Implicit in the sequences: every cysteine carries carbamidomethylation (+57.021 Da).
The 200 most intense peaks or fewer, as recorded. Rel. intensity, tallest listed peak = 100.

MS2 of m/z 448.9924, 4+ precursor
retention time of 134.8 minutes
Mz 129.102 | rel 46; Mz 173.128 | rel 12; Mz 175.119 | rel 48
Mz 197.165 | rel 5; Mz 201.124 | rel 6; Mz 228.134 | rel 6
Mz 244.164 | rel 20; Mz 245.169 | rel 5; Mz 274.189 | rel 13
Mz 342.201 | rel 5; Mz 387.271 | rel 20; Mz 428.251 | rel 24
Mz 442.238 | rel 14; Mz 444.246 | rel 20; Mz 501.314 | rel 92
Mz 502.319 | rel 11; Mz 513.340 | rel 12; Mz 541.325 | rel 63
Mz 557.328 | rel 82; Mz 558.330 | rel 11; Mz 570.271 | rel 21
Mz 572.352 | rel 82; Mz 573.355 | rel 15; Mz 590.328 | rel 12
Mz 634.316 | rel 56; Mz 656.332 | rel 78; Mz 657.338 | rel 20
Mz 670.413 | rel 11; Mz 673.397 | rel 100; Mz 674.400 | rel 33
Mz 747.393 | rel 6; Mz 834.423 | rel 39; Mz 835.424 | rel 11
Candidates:
1) KIDAILSSMSITDDRK (confidence 0.90)
Formula: C75H133N21O27S; Mass error: +0.2 ppm; Explained intensity: 28%; Bond coverage: 6 of 15; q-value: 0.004; Protein: Lysine / arginine / ornithine ABC transporter-periplasmic binding protein (argT, Q88EH7); Order not fixed by the main ion series: K1-A4, S7-M9, T12-K16
Identified fragments: y1-H2O = 129.10, b4 = 428.25, a5 = 513.34, b5 = 541.33, y10++ = 570.27, y5 = 634.32, y6 = 747.39, y7 = 834.42, y7 13C = 835.42
Likely interfering peptide: SKDLLITANLVR (3+), giving y1 = 175.12, y2 = 274.19, y3 = 387.27, b4 = 444.25, y4 = 501.31, b5 = 557.33, y5 = 572.35, b6 = 670.41, y6 = 673.40

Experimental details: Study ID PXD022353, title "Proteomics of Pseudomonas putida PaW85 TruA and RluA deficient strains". The sample was taken from Pseudomonas putida KT2440. Conditions of this sample: strain: PaW85 (KT2440 isogenic); material: whole cells; genotype: truA deletion; medium: M9 glucose + casamino acids; time: mid-log phase. Proteins were subjected to digestion with trypsin. The experiment used LTQ Orbitrap XL as its mass spectrometer.